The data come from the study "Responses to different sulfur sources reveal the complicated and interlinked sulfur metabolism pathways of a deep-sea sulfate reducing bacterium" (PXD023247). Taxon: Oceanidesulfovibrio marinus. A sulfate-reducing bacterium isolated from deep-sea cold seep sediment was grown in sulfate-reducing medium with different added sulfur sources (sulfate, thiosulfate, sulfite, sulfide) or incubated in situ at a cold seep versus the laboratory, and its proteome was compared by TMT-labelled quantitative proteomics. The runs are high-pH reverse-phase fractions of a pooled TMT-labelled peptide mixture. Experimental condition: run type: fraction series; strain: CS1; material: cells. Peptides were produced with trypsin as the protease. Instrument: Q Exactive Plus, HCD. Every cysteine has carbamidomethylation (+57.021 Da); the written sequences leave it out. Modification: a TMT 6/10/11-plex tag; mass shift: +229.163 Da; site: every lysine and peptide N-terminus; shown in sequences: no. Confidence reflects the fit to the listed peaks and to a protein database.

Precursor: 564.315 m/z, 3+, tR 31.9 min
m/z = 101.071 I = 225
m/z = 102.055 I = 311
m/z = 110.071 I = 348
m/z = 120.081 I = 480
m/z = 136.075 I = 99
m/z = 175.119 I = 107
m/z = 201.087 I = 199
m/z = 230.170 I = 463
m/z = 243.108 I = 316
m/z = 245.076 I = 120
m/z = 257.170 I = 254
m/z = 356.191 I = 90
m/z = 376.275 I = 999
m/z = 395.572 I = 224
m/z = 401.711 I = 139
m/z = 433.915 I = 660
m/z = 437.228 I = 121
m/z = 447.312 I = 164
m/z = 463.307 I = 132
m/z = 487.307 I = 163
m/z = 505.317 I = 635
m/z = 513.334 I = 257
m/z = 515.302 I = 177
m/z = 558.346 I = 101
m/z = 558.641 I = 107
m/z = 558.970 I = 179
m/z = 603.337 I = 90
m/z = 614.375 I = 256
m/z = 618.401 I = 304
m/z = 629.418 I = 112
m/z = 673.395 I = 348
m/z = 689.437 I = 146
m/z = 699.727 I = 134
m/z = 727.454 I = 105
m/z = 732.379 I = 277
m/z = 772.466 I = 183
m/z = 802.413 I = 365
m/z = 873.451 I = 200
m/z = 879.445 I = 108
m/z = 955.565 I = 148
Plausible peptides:
* IGSADEAEALEK	99%
Mods: only the fixed ones; Chemical formula: C67[13C]8H125N15[15N]2O26; Bonds covered: 8 of 11; Protein match: DNA topoisomerase 1 (topA, A0ABX6NIU0); Species: Oceanidesulfovibrio marinus; Order not fixed by the main ion series: I1-S3, D5-E6
Assigned peaks: {"102.055": "E immonium", "230.170": "cleaved tag", "376.275": "y1+", "487.307": "b3+", "505.317": "y2+", "558.346": "b4+", "558.641": "prec-NH3+++", "618.401": "y3+", "689.437": "y4+", "802.413": "b6+", "873.451": "b7+"}
Probably mixed in: GVEVLLDDRNERPGVK, charge 4, m/z 564.33; its peaks: b3+ 515.302, y4+ 629.418, b5+ 727.454, b7+ 955.565